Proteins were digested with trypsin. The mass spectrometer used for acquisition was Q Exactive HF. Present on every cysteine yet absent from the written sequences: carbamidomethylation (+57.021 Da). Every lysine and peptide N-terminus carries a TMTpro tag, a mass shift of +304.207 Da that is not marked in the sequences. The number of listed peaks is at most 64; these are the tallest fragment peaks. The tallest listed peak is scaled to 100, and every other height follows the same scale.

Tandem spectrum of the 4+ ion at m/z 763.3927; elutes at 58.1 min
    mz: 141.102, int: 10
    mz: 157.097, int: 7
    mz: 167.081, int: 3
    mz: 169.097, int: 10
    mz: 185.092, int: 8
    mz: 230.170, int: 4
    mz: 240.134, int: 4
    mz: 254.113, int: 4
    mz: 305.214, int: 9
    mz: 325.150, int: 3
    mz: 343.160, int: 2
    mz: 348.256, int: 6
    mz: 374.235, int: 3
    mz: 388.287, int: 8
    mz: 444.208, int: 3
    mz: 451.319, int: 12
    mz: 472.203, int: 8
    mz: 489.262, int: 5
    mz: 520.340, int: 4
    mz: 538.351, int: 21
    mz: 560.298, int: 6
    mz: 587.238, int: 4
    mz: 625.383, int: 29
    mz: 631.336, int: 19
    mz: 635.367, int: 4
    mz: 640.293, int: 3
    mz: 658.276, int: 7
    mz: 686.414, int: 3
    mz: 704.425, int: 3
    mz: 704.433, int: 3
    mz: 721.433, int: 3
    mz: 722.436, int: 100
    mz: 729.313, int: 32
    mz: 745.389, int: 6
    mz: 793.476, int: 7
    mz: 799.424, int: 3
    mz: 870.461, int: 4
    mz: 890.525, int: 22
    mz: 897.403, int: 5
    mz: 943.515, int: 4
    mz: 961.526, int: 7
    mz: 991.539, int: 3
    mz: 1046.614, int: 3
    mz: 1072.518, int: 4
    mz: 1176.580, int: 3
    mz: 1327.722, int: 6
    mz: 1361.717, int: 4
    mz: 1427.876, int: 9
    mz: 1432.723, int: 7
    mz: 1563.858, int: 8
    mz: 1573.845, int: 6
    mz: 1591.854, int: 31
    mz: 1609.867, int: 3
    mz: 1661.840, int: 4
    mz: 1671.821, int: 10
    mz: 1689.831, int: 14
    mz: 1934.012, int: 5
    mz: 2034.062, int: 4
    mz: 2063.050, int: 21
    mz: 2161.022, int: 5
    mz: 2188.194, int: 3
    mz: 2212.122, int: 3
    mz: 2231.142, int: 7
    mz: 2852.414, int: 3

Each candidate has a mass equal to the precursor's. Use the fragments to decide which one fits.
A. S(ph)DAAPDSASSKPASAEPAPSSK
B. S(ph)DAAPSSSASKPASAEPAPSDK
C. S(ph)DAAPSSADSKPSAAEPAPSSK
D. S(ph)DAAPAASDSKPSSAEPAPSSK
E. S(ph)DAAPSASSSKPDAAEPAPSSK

Which one? D, S(ph)DAAPAASDSKPSSAEPAPSSK.

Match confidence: near certain
Fragment matches: 141.102 AP-CO internal | 157.097 PS-CO internal | 167.081 PS-H2O internal | 169.097 AP internal | 185.092 PS internal | 240.134 AAP internal | 305.214 cleaved tag | 343.160 PSSA internal | 451.319 y1 | 472.203 PSSAE internal | 489.262 b2-H3PO4 | 520.340 y2-H2O | 538.351 y2 | 560.298 b3-H3PO4 | 587.238 b2 | 625.383 y3 | 631.336 b4-H3PO4 | 635.367 DSK internal | 658.276 b3 | 704.425 y4-H2O | 722.436 y4 | 729.313 b4 | 793.476 y5 | 799.424 b6-H3PO4 | 870.461 b7-H3PO4 | 890.525 y6 | 897.403 b6 | 1072.518 b9-H3PO4 | 1361.717 y11 | 1591.854 b11-H3PO4 | 1661.840 a11 | 1671.821 b11-H2O | 1689.831 b11 | 1934.012 b15-H3PO4 | 2063.050 b16-H3PO4 | 2161.022 b16 | 2231.142 b18-H3PO4